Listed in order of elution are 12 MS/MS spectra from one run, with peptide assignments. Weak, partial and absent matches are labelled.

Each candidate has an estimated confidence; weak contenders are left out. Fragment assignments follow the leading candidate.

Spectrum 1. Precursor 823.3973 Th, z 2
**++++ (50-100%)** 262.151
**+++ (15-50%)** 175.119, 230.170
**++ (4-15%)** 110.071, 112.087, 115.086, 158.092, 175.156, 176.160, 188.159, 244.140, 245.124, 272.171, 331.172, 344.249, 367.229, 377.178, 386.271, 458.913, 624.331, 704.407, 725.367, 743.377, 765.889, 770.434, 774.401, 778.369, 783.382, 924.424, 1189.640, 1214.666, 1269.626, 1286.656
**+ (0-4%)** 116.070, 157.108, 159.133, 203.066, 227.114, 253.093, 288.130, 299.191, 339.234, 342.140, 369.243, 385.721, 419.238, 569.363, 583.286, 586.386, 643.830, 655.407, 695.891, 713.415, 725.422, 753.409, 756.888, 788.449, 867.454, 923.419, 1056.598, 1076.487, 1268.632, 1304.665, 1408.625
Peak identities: y1 +R (175.119), y2 +S (262.151), y3 +N(+0.98) (377.178), b1 +(+229.16)-R (386.271), b3 +TV (586.386), b5 +SD (788.449), y1-H2O (157.108), y1-NH3 (158.092), y2-H2O (244.140), y2-NH3 (245.124), b3-NH3 (569.363), b4-H2O (655.407), b5-H2O (770.434), b10-H3PO4 (1286.656), b10-H3PO4++ (643.830), precursor-H3PO4++ (774.401), internal SD (203.066), Imm-R-NH3 (112.087), whole tag (230.170)
Putative peptide: (+229.16)-RTVSDNS(+79.97)LSN(+0.98)SR, probability 80%; alternatively something else, probability 20%

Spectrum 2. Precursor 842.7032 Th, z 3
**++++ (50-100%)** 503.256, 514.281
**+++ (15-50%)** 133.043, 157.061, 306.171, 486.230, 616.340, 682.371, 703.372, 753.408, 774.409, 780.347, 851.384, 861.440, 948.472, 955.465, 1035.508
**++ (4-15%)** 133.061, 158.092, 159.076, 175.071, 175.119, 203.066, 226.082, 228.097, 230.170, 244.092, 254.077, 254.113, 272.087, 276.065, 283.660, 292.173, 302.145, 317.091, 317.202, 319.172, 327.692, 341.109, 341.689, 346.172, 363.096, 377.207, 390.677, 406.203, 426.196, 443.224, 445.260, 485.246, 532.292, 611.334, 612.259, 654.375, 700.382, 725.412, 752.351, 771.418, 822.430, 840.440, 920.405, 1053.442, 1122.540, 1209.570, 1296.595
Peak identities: y1 +R (175.119), y5 (611.334), y5++ (306.171), y6 +A (682.371), y6++ (341.689), y1-NH3 (158.092), Imm-C(cam) (133.043)
Putative peptide: (+229.16)-VEERDC(+57.02)C(+57.02)NDC(+57.02)YLALEHGR at M+1, probability 15%; alternatively (+229.16)-VEERDC(+57.02)C(+57.02)N(+0.98)DC(+57.02)YLALEHGR, probability 10%; alternatively something else, probability 75%

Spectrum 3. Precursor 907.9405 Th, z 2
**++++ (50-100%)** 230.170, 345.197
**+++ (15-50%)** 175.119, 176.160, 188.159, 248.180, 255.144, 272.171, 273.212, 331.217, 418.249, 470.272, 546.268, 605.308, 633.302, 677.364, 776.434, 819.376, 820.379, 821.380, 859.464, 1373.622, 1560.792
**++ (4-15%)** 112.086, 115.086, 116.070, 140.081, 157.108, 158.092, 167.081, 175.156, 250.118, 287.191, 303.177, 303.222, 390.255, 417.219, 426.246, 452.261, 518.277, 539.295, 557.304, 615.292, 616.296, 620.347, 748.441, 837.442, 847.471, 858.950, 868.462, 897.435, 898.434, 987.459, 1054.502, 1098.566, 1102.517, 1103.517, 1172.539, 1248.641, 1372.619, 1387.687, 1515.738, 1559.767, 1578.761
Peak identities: y1 +R (175.119), y2 +P (272.171), y4 +PT (470.272), b1 +(+229.16)-T (331.217), b2 +S (418.249), b4 +TT (620.347), b5 +G (677.364), b6 +V (776.434), b7 +A (847.471), y1-H2O (157.108), y1-NH3 (158.092), y2-NH3 (255.144), y4-H2O (452.261), y5-H3PO4 (539.295), a1 (303.222), a2 (390.255), a6 (748.441), precursor-H2O++ (898.434), Imm-R-NH3 (112.086), whole tag (230.170)
Putative peptide: (+229.16)-TSTTGVATTQS(+79.97)PTPR at M+1, probability 40%; alternatively (+229.16)-TSTTGVATT(+79.97)QSPTPR at M+1, probability 20%; alternatively (+229.16)-TSTTGVAT(+79.97)TQSPTPR at M+1, probability 20%; alternatively (+229.16)-TSTTGVATT(+79.97)Q(+0.98)SPTPR, probability 10%

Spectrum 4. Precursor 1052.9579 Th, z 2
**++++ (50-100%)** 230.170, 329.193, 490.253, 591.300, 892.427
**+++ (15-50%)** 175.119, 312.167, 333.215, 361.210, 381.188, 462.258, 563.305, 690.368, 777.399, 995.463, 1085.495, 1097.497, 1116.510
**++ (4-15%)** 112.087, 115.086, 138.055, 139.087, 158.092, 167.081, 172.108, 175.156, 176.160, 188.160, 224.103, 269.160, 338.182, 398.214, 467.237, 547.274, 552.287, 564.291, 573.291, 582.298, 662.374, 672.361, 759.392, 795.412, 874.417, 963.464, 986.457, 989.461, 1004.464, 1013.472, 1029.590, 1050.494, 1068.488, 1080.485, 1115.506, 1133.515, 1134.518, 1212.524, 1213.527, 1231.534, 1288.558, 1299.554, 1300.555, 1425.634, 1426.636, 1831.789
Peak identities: y1 +R (175.119), y3 +PG (329.193), b1 +(+229.16)-M (361.210), b2 +E (490.253), b3 +T (591.300), b4 +V (690.368), b5 +S (777.399), y1-NH3 (158.092), y3-NH3 (312.167), y4-H3PO4 (398.214), y6-H3PO4 (582.298), y12-H3PO4 (1115.506), b3-H2O (573.291), b4-H2O (672.361), b5-H2O (759.392), b6-NH3 (874.417), a1 (333.215), a2 (462.258), a3 (563.305), a4 (662.374), Imm-R-NH3 (112.087), whole tag (230.170), y12-H3PO4 isotope (1116.510)
Putative peptide: (+229.16)-METVSNASSSSNPSS(+79.97)PGR at M+1, probability 90%

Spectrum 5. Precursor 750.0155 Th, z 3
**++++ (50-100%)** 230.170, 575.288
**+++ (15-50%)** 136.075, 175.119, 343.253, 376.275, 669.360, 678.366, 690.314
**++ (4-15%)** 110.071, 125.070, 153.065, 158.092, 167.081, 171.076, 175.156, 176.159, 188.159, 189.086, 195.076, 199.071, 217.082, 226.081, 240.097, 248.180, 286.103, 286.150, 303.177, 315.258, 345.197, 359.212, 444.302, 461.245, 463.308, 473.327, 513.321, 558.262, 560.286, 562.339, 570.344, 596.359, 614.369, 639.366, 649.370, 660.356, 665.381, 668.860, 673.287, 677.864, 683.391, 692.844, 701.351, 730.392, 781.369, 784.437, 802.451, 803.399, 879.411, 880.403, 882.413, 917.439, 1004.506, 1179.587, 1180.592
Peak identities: y1 +R (175.119), y2 +Q (303.177), y4 +SA (461.245), y5 +N (575.288), y6 +N(+0.98) (690.314), y7 +I (803.399), y8 +N (917.439), b1 +(+229.16)-L (343.253), b2 +T (444.302), y1-NH3 (158.092), y2-NH3 (286.150), y5-NH3 (558.262), y6-NH3 (673.287), b3-H3PO4 (513.321), b4-H3PO4 (614.369), b5-H2O (781.369), b6-H3PO4 (802.451), b6-H2O (882.413), b8-H3PO4 (1004.506), a1 (315.258), whole tag (230.170)
Putative peptide: (+229.16)-LTS(+79.97)TSTSDTQNIN(+0.98)NSAQR, probability 90%

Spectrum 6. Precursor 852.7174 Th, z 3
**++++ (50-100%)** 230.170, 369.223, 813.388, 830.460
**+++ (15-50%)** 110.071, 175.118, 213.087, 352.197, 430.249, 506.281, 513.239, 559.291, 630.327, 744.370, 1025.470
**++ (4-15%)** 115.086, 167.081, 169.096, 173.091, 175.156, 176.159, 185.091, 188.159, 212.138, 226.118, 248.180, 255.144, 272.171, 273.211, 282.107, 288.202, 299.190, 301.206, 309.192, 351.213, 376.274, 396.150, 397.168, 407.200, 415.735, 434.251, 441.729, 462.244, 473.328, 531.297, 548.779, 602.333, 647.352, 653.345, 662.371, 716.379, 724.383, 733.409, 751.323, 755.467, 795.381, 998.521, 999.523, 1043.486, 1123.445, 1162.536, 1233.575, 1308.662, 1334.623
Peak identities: y1 +R (175.118), y2 +P (272.171), y3 +P (369.223), y4 +H (506.281), y6 +GV (662.371), y7 +A (733.409), y8 +P (830.460), y8++ (415.735), y11 +GC(+57.02)D (1162.536), y12 +A (1233.575), y13 +T (1334.623), b1 +(+229.16)-A (301.206), b2 +E (430.249), b3 +E (559.291), b4 +A (630.327), b5 +N (744.370), b8 +S(+79.97)PD (1123.445), y2-NH3 (255.144), y3-H2O (351.213), y3-NH3 (352.197), y7-NH3 (716.379), b6-H3PO4 (813.388), b8-H3PO4 (1025.470), a1 (273.211), a3 (531.297), a4 (602.333), internal PA (169.096), internal TA (173.091), internal PD-CO (185.091), internal PD (213.087), internal PAG (226.118), internal PAGVH (462.244), Imm-H (110.071), whole tag (230.170)
Putative peptide: (+229.16)-AEEANS(+79.97)PDVTAGC(+57.02)DPAGVHPPR, probability 99%

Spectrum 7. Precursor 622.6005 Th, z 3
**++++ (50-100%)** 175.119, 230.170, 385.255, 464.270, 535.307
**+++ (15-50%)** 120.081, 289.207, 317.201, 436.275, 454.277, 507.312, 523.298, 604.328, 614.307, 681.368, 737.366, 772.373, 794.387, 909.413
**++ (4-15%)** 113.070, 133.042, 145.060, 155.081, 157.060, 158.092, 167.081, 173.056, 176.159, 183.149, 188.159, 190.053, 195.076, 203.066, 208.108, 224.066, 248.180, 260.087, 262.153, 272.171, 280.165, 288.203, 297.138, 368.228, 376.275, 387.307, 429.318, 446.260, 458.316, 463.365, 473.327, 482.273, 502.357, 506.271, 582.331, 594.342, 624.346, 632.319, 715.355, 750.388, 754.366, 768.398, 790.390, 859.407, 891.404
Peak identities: y1 +R (175.119), y2 +L (288.203), y3 +P (385.255), b1 +(+229.16)-S (317.201), b2 +F (464.270), b3 +A (535.307), b5 +SD (737.366), b6 +G (794.387), b7 +D (909.413), y1-NH3 (158.092), y3-NH3 (368.228), y4-H3PO4 (454.277), y5-H3PO4 (614.307), y6-H3PO4 (715.355), y7-H3PO4 (772.373), y8-H3PO4 (859.407), b2-H2O (446.260), b4-H2O (604.328), b7-H2O (891.404), a1 (289.207), a2 (436.275), a3 (507.312), internal SG (145.060), internal DG (173.056), internal SD (203.066), internal SDG (260.087), Imm-F (120.081), Imm-C(cam) (133.042), whole tag (230.170)
Putative peptide: (+229.16)-SFASDGDSGTC(+57.02)S(+79.97)PLR, probability 95%

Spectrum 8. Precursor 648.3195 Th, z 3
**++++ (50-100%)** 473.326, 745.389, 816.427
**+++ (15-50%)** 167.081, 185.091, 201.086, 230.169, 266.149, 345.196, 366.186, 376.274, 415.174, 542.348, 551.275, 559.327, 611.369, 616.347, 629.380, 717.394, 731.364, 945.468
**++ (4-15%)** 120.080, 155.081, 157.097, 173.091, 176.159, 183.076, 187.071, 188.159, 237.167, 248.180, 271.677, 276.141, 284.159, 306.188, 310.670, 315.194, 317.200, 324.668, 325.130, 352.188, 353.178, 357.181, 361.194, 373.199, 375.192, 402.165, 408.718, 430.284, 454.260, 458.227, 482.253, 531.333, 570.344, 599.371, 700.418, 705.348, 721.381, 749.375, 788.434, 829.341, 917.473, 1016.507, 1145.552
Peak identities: y1 +K(+229.16) (376.274), y2 +P (473.326), y2++ (237.167), b1 +(+229.16)-S (317.200), b2 +L (430.284), b3 +E (559.327), b4 +G (616.347), b5 +E (745.389), b6 +A (816.427), b7 +E (945.468), b8 +A (1016.507), b9 +E (1145.552), y3-H3PO4 (542.348), y3-H3PO4++ (271.677), y4-H3PO4 (629.380), y4-H3PO4++ (315.194), y5-H3PO4 (700.418), a3 (531.333), a5 (717.394), a6 (788.434), a7 (917.473), internal EA-CO (173.091), internal EA-H2O (183.076), internal EG (187.071), internal EA (201.086), whole tag (230.169)
Putative peptide: (+229.16)-SLEGEAEAEASS(+79.97)PK(+229.16), probability 98%

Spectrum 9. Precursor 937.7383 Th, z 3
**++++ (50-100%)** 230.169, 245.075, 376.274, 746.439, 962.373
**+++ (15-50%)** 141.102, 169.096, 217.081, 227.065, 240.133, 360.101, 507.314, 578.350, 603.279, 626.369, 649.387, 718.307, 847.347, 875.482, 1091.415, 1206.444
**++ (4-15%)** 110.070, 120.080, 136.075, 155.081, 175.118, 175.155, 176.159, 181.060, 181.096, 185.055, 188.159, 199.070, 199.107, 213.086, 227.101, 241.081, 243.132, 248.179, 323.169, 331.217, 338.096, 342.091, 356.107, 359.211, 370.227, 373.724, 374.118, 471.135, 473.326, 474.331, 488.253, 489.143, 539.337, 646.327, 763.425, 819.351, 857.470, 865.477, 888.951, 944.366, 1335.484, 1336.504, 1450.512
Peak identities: y1 +K(+229.16) (376.274), y2 +M (507.314), y3 +A (578.350), y4 +A (649.387), y5 +P (746.439), y5++ (373.724), y6 +E (875.482), b1 +(+229.16)-E (359.211), b2 +E (488.253), b3 +D (603.279), b4 +D (718.307), b5 +E (847.347), b6 +D (962.373), b7 +E (1091.415), b8 +D (1206.444), b9 +E (1335.484), b10 +D (1450.512), y6-H2O (857.470), b6-H2O (944.366), a1 (331.217), a5 (819.351), internal PA-CO (141.102), internal PA (169.096), internal EP-CO (199.107), internal ED-CO (217.081), internal ED-H2O (227.065), internal EP (227.101), internal PAA (240.133), internal EI (243.132), internal ED (245.075), internal EDD-H2O (342.091), internal EDE-H2O (356.107), internal EDD (360.101), internal EDE (374.118), internal EDDE (489.143), whole tag (230.169)
Putative peptide: (+229.16)-EEDDEDEDEDEDEIEPAAMK(+229.16), probability 99%

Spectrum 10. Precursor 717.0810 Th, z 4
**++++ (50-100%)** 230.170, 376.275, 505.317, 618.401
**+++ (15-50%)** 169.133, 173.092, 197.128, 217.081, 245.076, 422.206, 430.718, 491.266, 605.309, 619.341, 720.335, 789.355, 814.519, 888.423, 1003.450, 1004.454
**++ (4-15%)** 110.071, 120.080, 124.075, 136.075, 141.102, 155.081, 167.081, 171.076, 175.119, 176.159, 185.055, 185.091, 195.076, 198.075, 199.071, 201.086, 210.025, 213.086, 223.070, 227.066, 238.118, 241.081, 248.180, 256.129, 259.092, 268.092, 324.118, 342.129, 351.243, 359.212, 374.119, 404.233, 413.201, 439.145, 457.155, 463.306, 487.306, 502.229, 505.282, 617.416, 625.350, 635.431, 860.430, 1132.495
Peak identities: y1 +K(+229.16) (376.275), y2 +E (505.317), y3 +L (618.401), y5 +PV (814.519), b2 +(+229.16)-SS (404.233), b3 +S (491.266), b4 +N (605.309), b5 +D (720.335), y2-H2O (487.306), b6-H3PO4 (789.355), b7-H3PO4 (888.423), b8-H3PO4 (1003.450), b9-H3PO4 (1132.495), internal TA-H2O (155.081), internal SP-H2O (167.081), internal PV-CO (169.133), internal TA (173.092), internal SP (185.091), internal PV (197.128), internal ES-H2O (199.071), internal AE (201.086), internal ES (217.081), internal DE-H2O (227.066), internal EE-H2O (241.081), internal DE (245.076), internal EE (259.092), internal DEE (374.119), whole tag (230.170), b8-H3PO4 isotope (1004.454)
Putative peptide: (+229.16)-SSSNDS(+79.97)VDEETAESDTSPVLEK(+229.16) at M+1, probability 98%

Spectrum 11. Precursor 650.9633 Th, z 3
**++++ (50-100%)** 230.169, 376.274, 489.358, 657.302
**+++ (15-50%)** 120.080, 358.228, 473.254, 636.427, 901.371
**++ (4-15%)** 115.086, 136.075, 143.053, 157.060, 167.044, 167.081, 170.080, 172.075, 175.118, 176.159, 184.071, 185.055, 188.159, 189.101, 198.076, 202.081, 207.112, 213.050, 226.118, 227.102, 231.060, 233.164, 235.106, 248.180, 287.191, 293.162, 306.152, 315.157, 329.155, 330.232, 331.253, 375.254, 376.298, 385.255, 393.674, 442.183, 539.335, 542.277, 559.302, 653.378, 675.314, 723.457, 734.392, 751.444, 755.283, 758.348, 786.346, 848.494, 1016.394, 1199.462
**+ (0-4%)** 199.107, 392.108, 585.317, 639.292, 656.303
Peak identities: y1 +K(+229.16) (376.274), y2 +L (489.358), y3 +F (636.427), y4 +S (723.457), b1 +(+229.16)-G (287.191), b2 +A (358.228), b3 +D (473.254), b5 +S(+79.97)D (755.283), b4-H3PO4 (542.277), b5-H3PO4 (657.302), b6-H3PO4 (786.346), b7-H3PO4 (901.371), b8-H3PO4 (1016.394), a2 (330.232), internal NS-H2O (184.071), internal NS (202.081), internal SF-CO (207.112), internal DD (231.060), internal SF (235.106), Imm-F (120.080), whole tag (230.169)
Putative peptide: (+229.16)-GADS(+79.97)DEDDNSFLK(+229.16), probability 99%

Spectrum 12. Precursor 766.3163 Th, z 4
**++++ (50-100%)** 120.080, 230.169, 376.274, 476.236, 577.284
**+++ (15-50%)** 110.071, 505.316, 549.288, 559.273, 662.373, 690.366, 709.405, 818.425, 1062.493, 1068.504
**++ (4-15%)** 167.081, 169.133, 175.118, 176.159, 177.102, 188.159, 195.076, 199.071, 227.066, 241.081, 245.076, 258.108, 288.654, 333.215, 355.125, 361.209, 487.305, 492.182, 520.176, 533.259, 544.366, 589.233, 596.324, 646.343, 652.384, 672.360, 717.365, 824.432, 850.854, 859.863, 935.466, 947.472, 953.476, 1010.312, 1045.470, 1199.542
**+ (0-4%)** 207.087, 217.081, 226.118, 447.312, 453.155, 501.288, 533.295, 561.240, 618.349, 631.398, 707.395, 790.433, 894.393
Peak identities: y1 +K(+229.16) (376.274), y2 +E (505.316), y3 +F (652.384), y4 +G (709.405), y5 +D (824.432), y6 +E (953.476), y7 +D (1068.504), b1 +(+229.16)-M (361.209), b2 +D (476.236), b3 +T (577.284), b4 +I (690.366), b5 +Q (818.425), b6 +E (947.472), b7 +D (1062.493), y2-H2O (487.305), y6-H2O (935.466), b3-H2O (559.273), b4-H2O (672.360), b7-NH3 (1045.470), a1 (333.215), a3 (549.288), a4 (662.373), a5 (790.433), internal DT-H2O (199.071), internal DT (217.081), internal ED-H2O (227.066), internal ED (245.076), internal QE (258.108), Imm-H (110.071), Imm-F (120.080), whole tag (230.169)
Putative peptide: (+229.16)-MDTIQEDPS(+79.97)TDS(+79.97)HM(+15.99)DEDGFEK(+229.16) at M+1, probability 40%; alternatively (+229.16)-MDTIQEDPS(+79.97)T(+79.97)DSHM(+15.99)DEDGFEK(+229.16) at M+1, probability 25%; alternatively (+229.16)-MDTIQEDPST(+79.97)DS(+79.97)HM(+15.99)DEDGFEK(+229.16) at M+1, probability 25%

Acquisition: The sample analysed here came from Homo sapiens. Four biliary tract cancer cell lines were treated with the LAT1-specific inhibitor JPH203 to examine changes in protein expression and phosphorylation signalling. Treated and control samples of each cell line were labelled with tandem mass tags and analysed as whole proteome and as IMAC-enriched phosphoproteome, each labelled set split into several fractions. Conditions of this sample: strain: KKU-213; material: biliary tract cancer cells; extract: IMAC phosphopeptide enrichment. The digestion used trypsin. Instrument used: Q Exactive.